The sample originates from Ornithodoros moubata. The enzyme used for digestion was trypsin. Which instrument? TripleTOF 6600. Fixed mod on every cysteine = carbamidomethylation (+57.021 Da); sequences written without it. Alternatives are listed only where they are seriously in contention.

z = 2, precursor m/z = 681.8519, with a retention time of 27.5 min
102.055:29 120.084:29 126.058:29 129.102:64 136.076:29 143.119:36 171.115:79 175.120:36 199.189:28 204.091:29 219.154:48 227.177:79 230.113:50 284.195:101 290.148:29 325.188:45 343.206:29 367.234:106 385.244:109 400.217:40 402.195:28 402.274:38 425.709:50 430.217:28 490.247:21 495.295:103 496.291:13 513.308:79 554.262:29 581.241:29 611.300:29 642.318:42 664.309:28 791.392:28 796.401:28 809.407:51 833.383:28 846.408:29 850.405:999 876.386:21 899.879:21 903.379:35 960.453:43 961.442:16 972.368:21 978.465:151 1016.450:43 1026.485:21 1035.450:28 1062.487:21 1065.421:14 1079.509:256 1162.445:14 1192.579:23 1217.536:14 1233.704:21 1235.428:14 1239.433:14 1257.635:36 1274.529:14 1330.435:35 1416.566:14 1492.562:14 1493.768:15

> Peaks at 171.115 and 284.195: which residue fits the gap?
The spacing comes out at 113.080. That corresponds to leucine or isoleucine (L/I), residue mass 113.084.

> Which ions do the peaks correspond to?
175.120: y(1) | 290.148: y(2) | 554.262: y(4) | 850.405: y(7) | 425.709: y(7)++ | 978.465: y(8) | 1079.509: y(9) | 1192.579: y(10) | 171.115: b(2) | 284.195: b(3) | 385.244: b(4) | 513.308: b(5) | 664.309: y(5)-H2O | 833.383: y(7)-NH3 | 960.453: y(8)-H2O | 961.442: y(8)-NH3 | 1062.487: y(9)-NH3 | 367.234: b(4)-H2O | 495.295: b(5)-H2O | 143.119: a(2) | 227.177: internal-LI | 230.113: internal-TQ | 136.076: imm Y

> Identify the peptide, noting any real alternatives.
#1 GLITQPAQTYDR, probability 99%

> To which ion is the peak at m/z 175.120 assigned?
Ion y(1) is the peak at m/z 175.120: the last residue (R), charge 1+.

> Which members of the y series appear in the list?
y1, y2, y4, y7, y8, y9 and y10.